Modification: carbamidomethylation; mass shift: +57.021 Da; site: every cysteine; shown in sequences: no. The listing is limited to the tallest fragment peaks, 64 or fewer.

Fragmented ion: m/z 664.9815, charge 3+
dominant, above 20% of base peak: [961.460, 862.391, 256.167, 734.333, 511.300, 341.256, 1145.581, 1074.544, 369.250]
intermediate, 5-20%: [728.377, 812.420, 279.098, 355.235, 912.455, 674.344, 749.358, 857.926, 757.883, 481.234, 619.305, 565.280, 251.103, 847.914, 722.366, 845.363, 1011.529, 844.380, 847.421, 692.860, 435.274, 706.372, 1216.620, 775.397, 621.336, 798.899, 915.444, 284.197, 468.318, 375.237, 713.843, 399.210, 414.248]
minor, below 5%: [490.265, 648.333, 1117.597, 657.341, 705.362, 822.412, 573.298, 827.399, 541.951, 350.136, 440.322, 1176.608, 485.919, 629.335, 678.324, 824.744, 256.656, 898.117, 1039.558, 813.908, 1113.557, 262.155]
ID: YDAEAGEFVVHTPTETAR
Confidence in the match: 0.99
Runners-up: none found
Formula: C87H129N23O31 | Monoisotopic mass: 1991.9225 Da | Error: +0.1 ppm | Cleavages seen: 10 of 17 | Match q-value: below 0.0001 | Precursor neutral mass: 1991.923 Da
Peak identities: 251.103 = a2, 279.098 = b2, 350.136 = b3, 629.335 = y11 2+, 674.344 = y6, 722.366 = y13 2+, 757.883 = y14 2+, 775.397 = y7, 822.412 = y15 2+, 857.926 = y16 2+, 912.455 = y8, 915.444 = y17 2+, 1011.529 = y9
Probably mixed in: LAAIVQDEDLSR/2 at m/z 665.36, with 256.167 = b3, 369.250 = b4, 375.237 = y3, 468.318 = b5, 490.265 = y4, 619.305 = y5, 734.333 = y6, 862.391 = y7, 961.460 = y8, 1074.544 = y9, 1145.581 = y10, 1216.620 = y11

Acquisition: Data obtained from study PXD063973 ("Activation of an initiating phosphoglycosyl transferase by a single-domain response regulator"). Material from Myxococcus xanthus DK 1622 was analysed. Sample details: strain: DK1622 background; material: cells. Digestion was done with trypsin. The fragmentation method was HCD, and the measurements were made on Orbitrap Exploris 480.